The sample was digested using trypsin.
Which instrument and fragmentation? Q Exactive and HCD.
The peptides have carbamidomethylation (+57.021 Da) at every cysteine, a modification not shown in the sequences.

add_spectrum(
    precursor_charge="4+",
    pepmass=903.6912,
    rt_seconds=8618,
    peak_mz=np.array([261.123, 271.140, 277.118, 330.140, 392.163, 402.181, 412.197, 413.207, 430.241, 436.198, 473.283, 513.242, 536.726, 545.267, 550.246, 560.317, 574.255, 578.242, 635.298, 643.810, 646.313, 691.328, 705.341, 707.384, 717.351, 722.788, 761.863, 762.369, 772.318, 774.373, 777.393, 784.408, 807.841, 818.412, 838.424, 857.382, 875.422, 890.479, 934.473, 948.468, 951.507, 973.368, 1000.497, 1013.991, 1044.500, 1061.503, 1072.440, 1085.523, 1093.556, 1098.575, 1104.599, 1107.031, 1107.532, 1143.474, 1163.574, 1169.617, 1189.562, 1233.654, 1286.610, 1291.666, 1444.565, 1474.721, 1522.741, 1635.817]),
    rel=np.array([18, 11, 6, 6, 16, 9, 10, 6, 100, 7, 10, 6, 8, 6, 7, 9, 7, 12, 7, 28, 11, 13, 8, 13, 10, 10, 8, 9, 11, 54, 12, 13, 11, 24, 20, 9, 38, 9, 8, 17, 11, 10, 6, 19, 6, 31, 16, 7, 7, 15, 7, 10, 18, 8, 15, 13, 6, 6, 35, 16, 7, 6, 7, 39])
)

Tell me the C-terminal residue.
R = arginine.

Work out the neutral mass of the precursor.
3610.736 Da = 4 × (m/z − 1.00728).

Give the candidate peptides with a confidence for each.
SVFEELFPGHHELIPYMWLPQWTGATDPSAR
Est. probability: 99%
Also possible: none

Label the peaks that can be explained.
261.123: int PY
277.118: int FE
392.163: int PYM
412.197: int PQW
430.241: y4
513.242: int PQWT
545.267: y5
574.255: b5-H2O
578.242: int PYMW
635.298: y12-NH3 2+
643.810: y12 2+
646.313: y6
691.328: int PYMWL
705.341: b6
717.351: y7
761.863: b13 2+
762.369: b13 2+ isotope
774.373: y8
818.412: b14 2+
875.422: y9
948.468: b16 2+
1013.991: b17 2+
1061.503: y10
1107.031: b18 2+
1107.532: b18 2+ isotope
1163.574: b19 2+
1189.562: y11
1286.610: y12
1474.721: b25-H2O 2+
1522.741: b13
1635.817: b14